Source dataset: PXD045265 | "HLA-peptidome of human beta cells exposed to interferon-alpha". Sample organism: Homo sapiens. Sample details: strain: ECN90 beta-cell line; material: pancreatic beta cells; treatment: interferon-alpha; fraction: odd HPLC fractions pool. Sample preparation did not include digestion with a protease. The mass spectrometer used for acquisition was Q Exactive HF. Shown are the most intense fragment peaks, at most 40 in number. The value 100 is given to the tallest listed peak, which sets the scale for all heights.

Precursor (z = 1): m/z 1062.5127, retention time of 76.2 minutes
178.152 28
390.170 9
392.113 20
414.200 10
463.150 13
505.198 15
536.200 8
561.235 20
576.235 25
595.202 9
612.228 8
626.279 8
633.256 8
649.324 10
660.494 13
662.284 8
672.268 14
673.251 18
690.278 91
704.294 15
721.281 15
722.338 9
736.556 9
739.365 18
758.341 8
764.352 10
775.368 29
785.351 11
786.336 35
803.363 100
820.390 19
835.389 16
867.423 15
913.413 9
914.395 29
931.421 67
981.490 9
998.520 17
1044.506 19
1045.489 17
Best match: NLADM(ox)ELQL (99%)
Modifications: oxidation on M5
Chemical formula: C44H75N11O17S
Error: -0.8 ppm
Bond coverage: 7 of 8
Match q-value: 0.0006
Observed mass: 1061.505 Da
Order taken from the database: N1-L2
Annotated peaks: 390.170 is int(M(ox)EL), 392.113 is int(DM(ox)E), 414.200 is b(4), 463.150 is int(ADM(ox)E), 505.198 is int(DM(ox)EL), 561.235 is b(5), 626.279 is b(6)-CH4SO, 649.324 is y(5), 662.284 is a(6), 672.268 is b(6)-H2O, 673.251 is b(6)-NH3, 690.278 is b(6), 739.365 is b(7)-CH4SO, 764.352 is y(6), 775.368 is a(7), 785.351 is b(7)-H2O, 786.336 is b(7)-NH3, 803.363 is b(7), 835.389 is y(7), 867.423 is b(8)-CH4SO, 913.413 is b(8)-H2O, 914.395 is b(8)-NH3, 931.421 is b(8), 998.520 is precursor-CH4SO, 1044.506 is precursor-H2O, 1045.489 is precursor-NH3